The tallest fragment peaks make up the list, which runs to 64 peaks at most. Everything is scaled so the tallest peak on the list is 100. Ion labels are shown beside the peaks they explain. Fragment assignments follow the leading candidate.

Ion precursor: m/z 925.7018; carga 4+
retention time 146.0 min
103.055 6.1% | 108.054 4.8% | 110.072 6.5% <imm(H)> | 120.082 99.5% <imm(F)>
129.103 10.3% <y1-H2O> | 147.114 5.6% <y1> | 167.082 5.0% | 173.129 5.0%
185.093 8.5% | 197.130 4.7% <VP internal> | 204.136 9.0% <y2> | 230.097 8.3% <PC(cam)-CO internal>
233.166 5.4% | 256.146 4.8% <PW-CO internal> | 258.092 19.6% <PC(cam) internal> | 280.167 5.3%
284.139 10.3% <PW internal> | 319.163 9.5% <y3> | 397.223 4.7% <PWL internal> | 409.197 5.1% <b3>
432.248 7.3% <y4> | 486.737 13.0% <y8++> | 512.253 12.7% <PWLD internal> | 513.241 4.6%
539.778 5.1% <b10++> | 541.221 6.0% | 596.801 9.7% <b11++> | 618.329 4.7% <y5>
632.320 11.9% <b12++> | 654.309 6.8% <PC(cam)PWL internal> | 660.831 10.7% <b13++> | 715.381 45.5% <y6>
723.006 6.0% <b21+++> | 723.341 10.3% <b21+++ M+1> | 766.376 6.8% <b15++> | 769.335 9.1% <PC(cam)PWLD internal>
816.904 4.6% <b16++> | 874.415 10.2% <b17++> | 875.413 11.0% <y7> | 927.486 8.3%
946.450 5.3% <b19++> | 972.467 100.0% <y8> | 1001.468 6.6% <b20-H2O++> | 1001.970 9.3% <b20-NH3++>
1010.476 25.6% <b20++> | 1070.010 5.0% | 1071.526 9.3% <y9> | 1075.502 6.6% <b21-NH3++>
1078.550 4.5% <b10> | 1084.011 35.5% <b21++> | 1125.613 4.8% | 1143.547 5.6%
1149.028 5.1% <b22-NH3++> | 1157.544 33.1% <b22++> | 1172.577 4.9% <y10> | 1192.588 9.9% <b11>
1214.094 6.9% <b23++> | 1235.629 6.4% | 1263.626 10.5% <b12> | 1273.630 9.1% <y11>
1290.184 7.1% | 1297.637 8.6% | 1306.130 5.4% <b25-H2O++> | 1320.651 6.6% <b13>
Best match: HDRPGLLSMANAGPNTN(deam)GSQFFITTVPC(cam)PWLDGK [firm]
Mods: deamidation on N17 and carbamidomethylation on C28
Molecular formula: C163H247N45O50S2
Calculated mass: 3698.7610 Da
Intensity explained: 88%
Bonds covered: 23 of 33
Observed mass: 3698.778 Da
Residues whose order the peaks leave open: H1-R3, P4-A10, P14-N15, G18-S19

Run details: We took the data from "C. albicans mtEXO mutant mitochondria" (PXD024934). The origin of the sample is Candida albicans. The protein sample was treated with trypsin for digestion. The instrument was LTQ Orbitrap Elite, and the fragmentation method was HCD.